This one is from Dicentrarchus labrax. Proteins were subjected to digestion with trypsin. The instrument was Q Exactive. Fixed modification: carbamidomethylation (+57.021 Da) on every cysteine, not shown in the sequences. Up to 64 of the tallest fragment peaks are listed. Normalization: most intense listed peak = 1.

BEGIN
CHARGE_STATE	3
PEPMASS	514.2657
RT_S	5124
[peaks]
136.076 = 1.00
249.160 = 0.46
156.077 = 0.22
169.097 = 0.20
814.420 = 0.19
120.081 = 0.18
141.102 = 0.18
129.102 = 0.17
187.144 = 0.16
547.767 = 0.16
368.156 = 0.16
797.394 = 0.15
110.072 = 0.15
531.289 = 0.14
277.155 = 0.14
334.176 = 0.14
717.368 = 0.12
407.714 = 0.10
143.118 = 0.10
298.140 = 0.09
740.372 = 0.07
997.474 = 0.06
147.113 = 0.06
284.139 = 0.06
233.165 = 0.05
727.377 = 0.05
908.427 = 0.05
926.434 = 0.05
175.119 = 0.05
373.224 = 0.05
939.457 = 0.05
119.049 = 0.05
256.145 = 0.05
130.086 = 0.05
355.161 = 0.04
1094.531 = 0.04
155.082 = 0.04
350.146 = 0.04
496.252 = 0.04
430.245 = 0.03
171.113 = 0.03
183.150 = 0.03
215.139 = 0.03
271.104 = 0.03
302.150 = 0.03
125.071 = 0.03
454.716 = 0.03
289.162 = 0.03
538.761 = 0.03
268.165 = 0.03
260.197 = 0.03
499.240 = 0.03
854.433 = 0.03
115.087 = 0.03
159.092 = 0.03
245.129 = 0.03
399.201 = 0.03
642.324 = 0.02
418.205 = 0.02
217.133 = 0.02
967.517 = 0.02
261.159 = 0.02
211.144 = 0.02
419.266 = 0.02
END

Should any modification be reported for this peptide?
No modifications to list.

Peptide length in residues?
14 residues in total.

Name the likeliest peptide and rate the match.
YLGLPAEGPFKPDH, probability 99%

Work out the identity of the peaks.
y1 (156.08), y2 (271.10), y3 (368.16), y4 (496.25), y6 (740.37), y7 (797.39), y7^2 (399.20), y8 (926.43), y9 (997.47), y9^2 (499.24), y10 (1094.53), y10^2 (547.77), b2 (277.16), b3 (334.18), y3-H2O (350.15), y8-H2O (908.43), y8-H2O^2 (454.72), y10-H2O^2 (538.76), a2 (249.16), internal-PA-CO (141.10), internal-LG-CO (143.12), internal-GP (155.08), internal-PA (169.10), internal-LG (171.11), internal-LP-CO (183.15), internal-LP (211.14), internal-PF-CO (217.13), internal-PF (245.13), internal-GLP (268.17), internal-PAE (298.14), internal-GPF (302.15), internal-PAEG (355.16), internal-PFK (373.22), internal-GPFK (430.25), imm(H) (110.07), imm(F) (120.08), imm(Y) (136.08)

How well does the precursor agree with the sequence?
The deviation from the calculated m/z of 514.2647 is +2.0 ppm.